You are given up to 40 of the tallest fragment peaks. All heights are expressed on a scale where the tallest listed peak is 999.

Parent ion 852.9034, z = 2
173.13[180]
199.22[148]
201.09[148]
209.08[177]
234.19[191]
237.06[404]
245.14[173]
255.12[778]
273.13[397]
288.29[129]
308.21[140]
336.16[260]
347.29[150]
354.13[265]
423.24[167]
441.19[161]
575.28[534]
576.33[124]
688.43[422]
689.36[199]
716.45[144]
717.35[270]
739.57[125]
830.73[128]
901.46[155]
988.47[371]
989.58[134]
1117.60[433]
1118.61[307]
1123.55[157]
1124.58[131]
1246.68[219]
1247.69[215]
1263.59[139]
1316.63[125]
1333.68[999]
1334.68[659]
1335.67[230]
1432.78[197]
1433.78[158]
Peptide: (ac)-ETVSEESNVLC(nem)LSK
P(correct): 0.80
Observed mass: 1703.792 Da
Labelled peaks:
y2 234.19
a2 245.14
b2-H2O 255.12
b2 273.13
y3 347.29
b3-H2O 354.13
b4-H2O 441.19
y4 575.28
y4 13C 576.33
y5 688.43
b6 717.35
y7 901.46
y8 988.47
y8 13C 989.58
y9 1117.60
y9 13C 1118.61
y10 1246.68
y10 13C 1247.69
y11-NH3 1316.63
y11 1333.68
y11 13C 1334.68
y12 1432.78
y12 13C 1433.78

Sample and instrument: The study's record names Homo sapiens and Mus musculus. Experimental condition: extract: in-gel tryptic digest. The digestion used trypsin. These are HCD spectra acquired on Orbitrap Fusion Lumos. MS2 resolution: low (0.5 m/z tolerance).